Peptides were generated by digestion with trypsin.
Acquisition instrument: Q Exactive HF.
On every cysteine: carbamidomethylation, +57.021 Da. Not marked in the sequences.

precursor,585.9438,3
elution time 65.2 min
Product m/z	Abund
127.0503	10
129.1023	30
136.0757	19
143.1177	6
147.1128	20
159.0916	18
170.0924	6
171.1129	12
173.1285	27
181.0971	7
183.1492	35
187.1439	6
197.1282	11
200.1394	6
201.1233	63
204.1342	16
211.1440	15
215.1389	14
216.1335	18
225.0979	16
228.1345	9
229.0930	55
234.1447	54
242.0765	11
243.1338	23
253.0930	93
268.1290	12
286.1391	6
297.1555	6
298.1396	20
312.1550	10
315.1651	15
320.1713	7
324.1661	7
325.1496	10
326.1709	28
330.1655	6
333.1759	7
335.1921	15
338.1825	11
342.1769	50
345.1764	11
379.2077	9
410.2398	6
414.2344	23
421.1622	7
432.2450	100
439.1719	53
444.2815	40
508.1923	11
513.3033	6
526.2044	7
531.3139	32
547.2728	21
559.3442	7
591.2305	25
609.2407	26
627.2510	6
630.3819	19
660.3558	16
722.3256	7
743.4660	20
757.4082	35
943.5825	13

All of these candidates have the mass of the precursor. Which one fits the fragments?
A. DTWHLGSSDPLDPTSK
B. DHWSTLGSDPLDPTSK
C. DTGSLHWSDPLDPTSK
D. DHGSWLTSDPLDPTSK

B. The counts of b and y ions that match are 8 for A, 13 for B, 8 for C and 10 for D.

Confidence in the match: confident, 99%
Peak assignments:
127.0503  b2++
129.1023  y1-H2O
143.1177  int LG-CO
147.1128  y1
171.1129  int LG
183.1492  int PL-CO
187.1439  int TL-CO
197.1282  int TL-H2O
211.1440  int PL
215.1389  int TL
216.1335  y2-H2O
225.0979  a2
234.1447  y2
253.0930  b2
268.1290  int PTS-H2O
286.1391  int PTS
326.1709  int DPL
335.1921  y3
379.2077  y7++
414.2344  y4-H2O
421.1622  b3-H2O
432.2450  y4
439.1719  b3
508.1923  b4-H2O
526.2044  b4
547.2728  y5
609.2407  b5-H2O
627.2510  b5
660.3558  y6
722.3256  b6-H2O
757.4082  y7